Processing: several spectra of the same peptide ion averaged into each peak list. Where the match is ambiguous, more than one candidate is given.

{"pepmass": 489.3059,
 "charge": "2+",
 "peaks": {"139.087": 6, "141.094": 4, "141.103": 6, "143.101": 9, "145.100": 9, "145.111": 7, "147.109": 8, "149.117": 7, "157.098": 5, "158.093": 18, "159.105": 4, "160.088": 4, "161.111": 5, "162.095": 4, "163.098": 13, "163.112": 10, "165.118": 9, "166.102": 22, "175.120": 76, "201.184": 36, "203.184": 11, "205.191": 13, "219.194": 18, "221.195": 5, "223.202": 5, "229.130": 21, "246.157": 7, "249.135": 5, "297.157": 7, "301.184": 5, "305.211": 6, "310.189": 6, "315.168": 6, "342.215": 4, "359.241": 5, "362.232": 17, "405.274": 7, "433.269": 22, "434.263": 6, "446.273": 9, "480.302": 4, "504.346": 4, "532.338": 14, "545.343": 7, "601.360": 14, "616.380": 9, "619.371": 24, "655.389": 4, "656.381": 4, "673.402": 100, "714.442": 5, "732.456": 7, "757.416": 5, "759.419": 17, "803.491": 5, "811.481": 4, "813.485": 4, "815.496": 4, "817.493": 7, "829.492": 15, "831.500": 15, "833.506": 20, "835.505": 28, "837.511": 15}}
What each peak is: 175.120 y1, 619.371 b4, 433.269 b2, 229.130 y2-NH3, 158.093 y1-NH3, 362.232 b1, 601.360 b4-H2O, 532.338 b3, 446.273 y4, 616.380 y6, 545.343 y5, 732.456 b5, 246.157 y2, 405.274 a2, 305.211 cleaved tag, 803.491 b6, 714.442 b5-H2O, 359.241 y3, 504.346 a3, 342.215 y3-NH3, 480.302 p-H2O++
Best candidate: [iTRAQ8plex]-GAVSIAR
Posterior probability: 99%
Calculated mass: 976.5972 Da
Intensity explained: 36%
Backbone bonds with an ion: 6 of 6

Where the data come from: Sample organism: Escherichia coli. Ions fragmented via HCD.